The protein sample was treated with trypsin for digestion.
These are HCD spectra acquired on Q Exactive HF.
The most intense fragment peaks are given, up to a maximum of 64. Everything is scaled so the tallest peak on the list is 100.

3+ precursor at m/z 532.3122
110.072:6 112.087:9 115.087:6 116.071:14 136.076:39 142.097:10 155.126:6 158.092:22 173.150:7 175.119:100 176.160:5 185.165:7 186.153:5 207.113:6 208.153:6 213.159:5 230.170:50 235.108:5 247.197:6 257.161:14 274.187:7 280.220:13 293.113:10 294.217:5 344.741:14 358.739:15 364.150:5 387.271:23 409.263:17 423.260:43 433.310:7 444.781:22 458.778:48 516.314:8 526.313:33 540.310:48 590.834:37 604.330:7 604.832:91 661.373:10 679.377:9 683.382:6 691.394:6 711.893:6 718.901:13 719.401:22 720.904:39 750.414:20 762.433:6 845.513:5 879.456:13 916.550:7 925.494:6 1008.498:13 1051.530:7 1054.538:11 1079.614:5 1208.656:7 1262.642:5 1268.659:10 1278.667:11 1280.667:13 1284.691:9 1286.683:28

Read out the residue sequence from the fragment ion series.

The precursor ion (m/z 532.3122, charge 3+) has a neutral mass of 1593.915 Da.

y ladder, starting at 19.018 for water plus a proton, read from the C-terminus:
y1 175.119: +156.101 = R
y2 274.187: +99.068 = V
y3 387.271: +113.084 = L/I
y4 516.314: +129.043 = E
y5 679.377: +163.063 = Y
y6 750.414: +71.037 = A
y7 879.456: +129.042 = E
y8 1008.498: +129.042 = E
Last y ion to MH+: 586.42 = K(+229.16) with the terminal +229.16

b series from the N-terminal end, starting value H+ (1.007):
b 845.513: +844.506 = a gap, left open
b 916.550: +71.037 = A
b 1079.614: +163.064 = Y
b 1208.656: +129.042 = E
Going from the last b ion to the whole peptide (MH+ minus water): 368.26 = a gap, left open

(tmt)-K(tmt)EEAYELVR matches; calculated mass 1593.913 Da. Caveat: nothing in these steps tells L from I.

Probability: 99%
Labelled peaks: 175.119 = y1; 274.187 = y2; 387.271 = y3; 516.314 = y4; 679.377 = y5; 750.414 = y6; 879.456 = y7; 1008.498 = y8; 294.217 = b1++; 358.739 = b2++; 845.513 = b3; 423.260 = b3++; 916.550 = b4; 458.778 = b4++; 1079.614 = b5; 540.310 = b5++; 1208.656 = b6; 604.832 = b6++; 661.373 = b7++; 158.092 = y1-NH3; 257.161 = y2-NH3; 526.313 = p-H2O+++; 185.165 = internal LV-CO; 207.113 = internal AY-CO; 213.159 = internal LV; 235.108 = internal AY; 293.113 = internal YE; 364.150 = internal EAY; 112.087 = Imm-R-NH3; 136.076 = Imm-Y; 230.170 = tag ion